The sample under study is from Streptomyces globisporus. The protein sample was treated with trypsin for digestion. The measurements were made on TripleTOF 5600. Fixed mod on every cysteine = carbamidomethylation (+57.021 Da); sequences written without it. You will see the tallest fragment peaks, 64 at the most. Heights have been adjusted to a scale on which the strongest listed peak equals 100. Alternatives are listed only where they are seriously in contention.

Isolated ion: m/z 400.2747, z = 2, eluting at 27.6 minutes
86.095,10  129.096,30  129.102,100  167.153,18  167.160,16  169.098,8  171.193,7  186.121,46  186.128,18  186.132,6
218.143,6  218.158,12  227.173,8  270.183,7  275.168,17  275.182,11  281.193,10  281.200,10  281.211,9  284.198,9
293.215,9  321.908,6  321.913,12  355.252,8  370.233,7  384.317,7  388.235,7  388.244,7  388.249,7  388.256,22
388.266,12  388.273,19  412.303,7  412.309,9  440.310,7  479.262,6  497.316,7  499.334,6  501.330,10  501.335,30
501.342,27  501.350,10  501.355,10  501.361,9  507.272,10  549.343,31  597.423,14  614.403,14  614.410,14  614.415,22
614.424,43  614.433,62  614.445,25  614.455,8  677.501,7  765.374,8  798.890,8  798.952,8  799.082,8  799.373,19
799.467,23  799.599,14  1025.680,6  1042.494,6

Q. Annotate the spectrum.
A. 275.168 -> y3 +GAK, 388.256 -> y4 +I, 501.342 -> y5 +I, 614.424 -> y6 +L, 186.121 -> b2 +GK, 129.102 -> y1-H2O, 169.098 -> b2-NH3, 281.200 -> b3-H2O, 86.095 -> imm(L/I)

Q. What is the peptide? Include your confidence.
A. GKLIIGAK
P(correct): 0.99

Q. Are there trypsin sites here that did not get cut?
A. The number of missed sites is 1: after K2.

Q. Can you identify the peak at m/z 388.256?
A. The peak at m/z 388.256 belongs to y4, i.e. the last 4 residues (IGAK), charge 1+.